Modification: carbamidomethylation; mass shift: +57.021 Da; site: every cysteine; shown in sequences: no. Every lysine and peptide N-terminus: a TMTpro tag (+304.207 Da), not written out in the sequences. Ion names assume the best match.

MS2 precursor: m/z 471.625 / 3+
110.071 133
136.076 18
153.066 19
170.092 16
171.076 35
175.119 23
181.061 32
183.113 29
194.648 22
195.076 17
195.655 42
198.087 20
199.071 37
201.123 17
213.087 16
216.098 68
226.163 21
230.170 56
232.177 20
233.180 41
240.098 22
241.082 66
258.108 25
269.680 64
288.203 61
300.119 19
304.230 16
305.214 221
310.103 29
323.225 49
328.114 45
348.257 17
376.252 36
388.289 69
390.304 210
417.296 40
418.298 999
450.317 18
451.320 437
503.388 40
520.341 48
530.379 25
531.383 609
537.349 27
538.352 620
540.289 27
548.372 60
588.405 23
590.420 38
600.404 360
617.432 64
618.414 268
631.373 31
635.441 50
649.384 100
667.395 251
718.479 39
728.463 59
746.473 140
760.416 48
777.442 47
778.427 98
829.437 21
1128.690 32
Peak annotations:
  183.113 internal-LS-H2O
  198.087 internal-SQ-H2O
  201.123 internal-LS
  216.098 internal-SQ
  226.163 y1(2+)
  240.098 internal-QE-H2O
  258.108 internal-QE
  269.680 y2(2+)
  305.214 intact tag
  390.304 a1
  418.298 b1
  451.320 y1
  503.388 a2
  520.341 y2-H2O
  531.383 b2
  538.352 y2
  590.420 a3
  600.404 b3-H2O
  618.414 b3
  649.384 y3-H2O
  667.395 y3
  718.479 a4
  728.463 b4-H2O
  746.473 b4
  777.442 y4-H2O
  778.427 y4-NH3
Leading candidate: ILSQESK - firm
PTMs: only the fixed ones; Elemental formula: C50[13C]14H111N11[15N]4O19; Share of listed intensity explained: 78%; Backbone bonds with an ion: 6 of 6; Specificity: one end was not made by the enzyme; Residues whose order the peaks leave open: none

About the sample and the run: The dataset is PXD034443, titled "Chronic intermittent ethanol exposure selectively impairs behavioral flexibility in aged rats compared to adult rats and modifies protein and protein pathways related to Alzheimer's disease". Biological source: Rattus norvegicus. The sample: material: hippocampus; time: aged (70 weeks old at start); tmt mix: ethanol gavage and water gavage rats; fraction: 9. Proteolytic enzyme: trypsin. The instrument used was Q Exactive HF.